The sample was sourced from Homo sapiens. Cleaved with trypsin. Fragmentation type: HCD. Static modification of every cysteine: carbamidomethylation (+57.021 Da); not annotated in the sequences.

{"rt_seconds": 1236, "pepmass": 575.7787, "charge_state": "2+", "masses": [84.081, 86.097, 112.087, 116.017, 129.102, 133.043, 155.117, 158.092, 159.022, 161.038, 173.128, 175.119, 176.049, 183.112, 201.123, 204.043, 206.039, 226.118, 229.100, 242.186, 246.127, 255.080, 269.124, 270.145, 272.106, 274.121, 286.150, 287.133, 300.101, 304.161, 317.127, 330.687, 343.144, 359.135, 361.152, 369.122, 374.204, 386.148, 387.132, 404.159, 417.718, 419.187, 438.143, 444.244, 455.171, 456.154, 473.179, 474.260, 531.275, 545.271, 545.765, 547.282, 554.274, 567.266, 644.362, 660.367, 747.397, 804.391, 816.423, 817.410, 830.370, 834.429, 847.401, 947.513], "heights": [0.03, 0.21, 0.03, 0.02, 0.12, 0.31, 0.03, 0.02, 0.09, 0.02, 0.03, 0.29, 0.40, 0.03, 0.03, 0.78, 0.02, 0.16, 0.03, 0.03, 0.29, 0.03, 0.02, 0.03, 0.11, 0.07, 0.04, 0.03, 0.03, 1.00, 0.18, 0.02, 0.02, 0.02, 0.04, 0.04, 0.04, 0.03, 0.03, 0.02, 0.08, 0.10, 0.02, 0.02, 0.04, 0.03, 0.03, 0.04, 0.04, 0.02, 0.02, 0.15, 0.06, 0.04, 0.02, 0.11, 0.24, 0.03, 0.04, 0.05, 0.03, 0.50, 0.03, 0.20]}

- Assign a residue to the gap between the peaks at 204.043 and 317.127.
  The match is leucine or isoleucine (L/I): gap 113.084, residue mass 113.084.

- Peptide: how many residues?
  9 residues long.

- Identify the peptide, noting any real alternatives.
  (carb)-CLSSLKDER [99%]

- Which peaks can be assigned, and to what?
  84.081 -> imm. K-NH3 | 86.097 -> imm. L/I | 112.087 -> imm. R-NH3 | 133.043 -> imm. C(cam) | 158.092 -> y1-NH3 | 173.128 -> int(LS-CO) | 175.119 -> y1 | 176.049 -> a1 | 183.112 -> int(LS-H2O) | 201.123 -> int(LS) | 204.043 -> b1 | 242.186 -> int(LK) | 286.150 -> y2-H2O | 287.133 -> y2-NH3 | 304.161 -> y2 | 317.127 -> b2 | 330.687 -> y5^2 | 374.204 -> y6^2 | 386.148 -> b3-H2O | 404.159 -> b3 | 417.718 -> y7^2 | 419.187 -> y3 | 444.244 -> int(SLKD) | 473.179 -> b4-H2O | 474.260 -> y8^2 | 547.282 -> y4 | 567.266 -> precursor-NH3^2 | 660.367 -> y5 | 747.397 -> y6 | 816.423 -> y7-H2O | 817.410 -> y7-NH3 | 830.370 -> b7-NH3 | 834.429 -> y7 | 847.401 -> b7 | 947.513 -> y8

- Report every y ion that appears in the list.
  y1, y2, y3, y4, y5, y6, y7 and y8.